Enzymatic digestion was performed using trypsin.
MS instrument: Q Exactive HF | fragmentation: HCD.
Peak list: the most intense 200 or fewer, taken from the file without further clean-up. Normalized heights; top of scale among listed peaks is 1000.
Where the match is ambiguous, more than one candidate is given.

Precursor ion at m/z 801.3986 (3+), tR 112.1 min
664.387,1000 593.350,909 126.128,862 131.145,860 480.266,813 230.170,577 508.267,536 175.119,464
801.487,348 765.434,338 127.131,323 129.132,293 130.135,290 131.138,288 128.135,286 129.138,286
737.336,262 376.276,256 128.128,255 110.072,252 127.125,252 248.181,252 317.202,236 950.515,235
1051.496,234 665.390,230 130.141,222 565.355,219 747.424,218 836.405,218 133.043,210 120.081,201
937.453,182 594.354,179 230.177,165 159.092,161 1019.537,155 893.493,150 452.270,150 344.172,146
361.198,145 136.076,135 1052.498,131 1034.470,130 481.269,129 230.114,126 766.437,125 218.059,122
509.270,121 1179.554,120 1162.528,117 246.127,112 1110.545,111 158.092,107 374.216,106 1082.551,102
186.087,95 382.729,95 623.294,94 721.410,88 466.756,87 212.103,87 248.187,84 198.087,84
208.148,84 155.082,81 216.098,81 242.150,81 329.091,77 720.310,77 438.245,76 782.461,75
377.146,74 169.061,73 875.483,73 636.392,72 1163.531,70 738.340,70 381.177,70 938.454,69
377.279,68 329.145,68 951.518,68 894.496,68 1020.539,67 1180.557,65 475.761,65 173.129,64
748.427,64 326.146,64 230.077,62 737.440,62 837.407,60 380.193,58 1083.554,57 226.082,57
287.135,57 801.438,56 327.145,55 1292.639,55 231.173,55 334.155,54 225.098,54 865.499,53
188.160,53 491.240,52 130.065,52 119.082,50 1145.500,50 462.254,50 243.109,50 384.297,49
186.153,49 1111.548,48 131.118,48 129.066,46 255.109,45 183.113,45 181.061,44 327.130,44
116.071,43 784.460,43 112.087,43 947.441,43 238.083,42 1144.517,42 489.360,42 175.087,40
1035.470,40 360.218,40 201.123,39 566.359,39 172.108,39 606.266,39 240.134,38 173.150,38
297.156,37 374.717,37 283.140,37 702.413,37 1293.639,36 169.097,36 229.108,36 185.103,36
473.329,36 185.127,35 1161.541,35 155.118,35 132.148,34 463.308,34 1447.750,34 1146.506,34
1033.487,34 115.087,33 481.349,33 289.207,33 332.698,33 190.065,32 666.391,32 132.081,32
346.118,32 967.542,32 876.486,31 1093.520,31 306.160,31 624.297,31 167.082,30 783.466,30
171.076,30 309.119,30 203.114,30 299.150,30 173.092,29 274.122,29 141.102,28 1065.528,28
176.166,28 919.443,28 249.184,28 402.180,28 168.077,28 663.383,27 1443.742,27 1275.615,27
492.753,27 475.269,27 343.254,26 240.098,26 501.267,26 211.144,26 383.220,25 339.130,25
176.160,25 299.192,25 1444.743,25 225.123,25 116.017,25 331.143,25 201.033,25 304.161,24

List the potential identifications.
[+229.1629]-SYIATQGC[+57.0215]LQNTVNDFWR (0.99)

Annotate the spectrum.
ion	m/z
imm R-NH3	112.09
imm F	120.08
tag reporter	126.13
tag reporter	127.13
tag reporter	127.13
tag reporter	128.13
tag reporter	128.14
tag reporter	129.13
tag reporter	129.14
tag reporter	130.14
tag reporter	130.14
tag reporter	131.14
tag reporter	131.15
tag reporter isotope	132.15
imm C(cam)	133.04
imm Y	136.08
int AT-H2O	155.08
y1-NH3	158.09
imm W	159.09
int AT	173.09
int TV-CO	173.13
y1	175.12
int TV-H2O	183.11
int IA	185.13
int QG	186.09
int GC[+57.0215]-CO	190.07
int NT-H2O	198.09
int TV	201.12
int TQ-H2O	212.10
int NT	216.10
int GC[+57.0215]	218.06
int ND	230.08
int TQ	230.11
intact tag	230.17
intact tag isotope	231.17
int LQ	242.15
int QN	243.11
y3-NH3++	246.13
int C[+57.0215]L	274.12
int TQG	287.14
a1	289.21
int FW-CO	306.16
b1	317.20
int VND	329.15
int GC[+57.0215]L	331.14
int FW	334.16
y2-NH3	344.17
int QGC[+57.0215]	346.12
y2	361.20
int NDF	377.15
int C[+57.0215]LQ	402.18
a2	452.27
b2-H2O	462.25
b2	480.27
b2 isotope	481.27
y3-NH3	491.24
y3	508.27
y3 isotope	509.27
a3	565.36
a3 isotope	566.36
b3	593.35
b3 isotope	594.35
y4-NH3	606.27
y4	623.29
y4 isotope	624.30
a4	636.39
b4	664.39
b4 isotope	665.39
b4 2nd isotope	666.39
y5-NH3	720.31
y5	737.34
a5	737.44
y5 isotope	738.34
b5-H2O	747.42
b5-H2O isotope	748.43
b5	765.43
b5 isotope	766.44
y6	836.41
y6 isotope	837.41
a6	865.50
b6-H2O	875.48
b6-H2O isotope	876.49
b6	893.49
b6 isotope	894.50
y7-H2O	919.44
y7	937.45
y7 isotope	938.45
b7	950.52
b7 isotope	951.52
y8-H2O	1033.49
y8-NH3	1034.47
y8-NH3 isotope	1035.47
y8	1051.50
y8 isotope	1052.50
a8	1082.55
a8 isotope	1083.55
b8-NH3	1093.52
b8	1110.55
b8 isotope	1111.55
y9-H2O	1161.54
y9-NH3	1162.53
y9-NH3 isotope	1163.53
y9	1179.55
y9 isotope	1180.56
y10-NH3	1275.62
y10	1292.64
y10 isotope	1293.64

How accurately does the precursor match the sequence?
Against the calculated m/z of 801.3969, the error is +2.2 ppm.

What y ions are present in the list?
y1, y2, y3, y4, y5, y6, y7, y8, y9 and y10.

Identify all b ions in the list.
b1, b2, b3, b4, b5, b6, b7 and b8.